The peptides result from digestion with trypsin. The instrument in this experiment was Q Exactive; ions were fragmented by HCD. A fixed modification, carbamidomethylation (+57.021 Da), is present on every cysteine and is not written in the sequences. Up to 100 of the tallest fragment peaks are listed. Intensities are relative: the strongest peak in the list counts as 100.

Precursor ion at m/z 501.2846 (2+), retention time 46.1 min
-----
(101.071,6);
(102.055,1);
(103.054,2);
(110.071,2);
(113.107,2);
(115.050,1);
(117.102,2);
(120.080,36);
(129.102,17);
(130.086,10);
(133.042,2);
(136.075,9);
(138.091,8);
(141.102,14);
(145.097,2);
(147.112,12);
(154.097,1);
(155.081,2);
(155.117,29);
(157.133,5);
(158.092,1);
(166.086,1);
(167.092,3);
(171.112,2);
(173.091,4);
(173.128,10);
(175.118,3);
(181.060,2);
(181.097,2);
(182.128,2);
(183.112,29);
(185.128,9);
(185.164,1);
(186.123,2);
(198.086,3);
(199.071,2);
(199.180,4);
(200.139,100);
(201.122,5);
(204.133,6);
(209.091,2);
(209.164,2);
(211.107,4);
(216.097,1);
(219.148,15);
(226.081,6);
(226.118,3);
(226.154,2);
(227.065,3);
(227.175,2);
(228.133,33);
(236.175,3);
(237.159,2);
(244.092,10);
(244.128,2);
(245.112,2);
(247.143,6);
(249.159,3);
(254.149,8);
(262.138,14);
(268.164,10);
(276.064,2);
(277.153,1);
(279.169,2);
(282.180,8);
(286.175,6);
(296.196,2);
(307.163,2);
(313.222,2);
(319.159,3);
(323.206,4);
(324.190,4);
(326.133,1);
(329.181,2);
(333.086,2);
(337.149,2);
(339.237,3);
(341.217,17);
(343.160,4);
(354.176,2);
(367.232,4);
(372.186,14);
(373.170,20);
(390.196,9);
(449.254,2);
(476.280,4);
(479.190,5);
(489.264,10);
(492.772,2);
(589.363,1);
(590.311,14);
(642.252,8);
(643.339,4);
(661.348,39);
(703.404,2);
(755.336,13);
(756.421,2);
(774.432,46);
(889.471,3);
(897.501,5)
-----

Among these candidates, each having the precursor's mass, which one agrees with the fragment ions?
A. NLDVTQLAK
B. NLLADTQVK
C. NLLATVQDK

C, namely NLLATVQDK. Matching the b and y ions to the spectrum gives 4 for A, 6 for B and 9 for C.

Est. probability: 0.99
Fragment matches:
| m/z | ion |
|---|---|
| 101.071 | immonium Q |
| 129.102 | y(1)-H2O |
| 130.086 | y(1)-NH3 |
| 145.097 | int(AT-CO) |
| 147.112 | y(1) |
| 155.081 | int(AT-H2O) |
| 157.133 | int(LA-CO) |
| 173.091 | int(AT) |
| 173.128 | int(TV-CO) |
| 183.112 | int(TV-H2O) |
| 185.128 | int(LA) |
| 199.180 | int(LL-CO) |
| 200.139 | a(2) |
| 201.122 | int(TV) |
| 211.107 | b(2)-NH3 |
| 216.097 | int(QD-CO) |
| 227.175 | int(LL) |
| 228.133 | b(2) |
| 244.092 | int(QD) |
| 244.128 | y(2)-H2O |
| 245.112 | y(2)-NH3 |
| 262.138 | y(2) |
| 268.164 | int(LAT-H2O) |
| 286.175 | int(LAT) |
| 313.222 | a(3) |
| 323.206 | b(3)-H2O |
| 324.190 | b(3)-NH3 |
| 329.181 | int(TVQ) |
| 341.217 | b(3) |
| 343.160 | int(VQD) |
| 372.186 | y(3)-H2O |
| 373.170 | y(3)-NH3 |
| 390.196 | y(3) |
| 489.264 | y(4) |
| 492.772 | precursor-NH3 2+ |
| 590.311 | y(5) |
| 643.339 | y(6)-H2O |
| 661.348 | y(6) |
| 756.421 | y(7)-H2O |
| 774.432 | y(7) |
Likely also present: FVIYCDGK (2+, m/z 501.24): y(2) 204.133, b(2) 247.143, y(3) 319.159, y(4) 479.190, y(5) 642.252, y(6) 755.336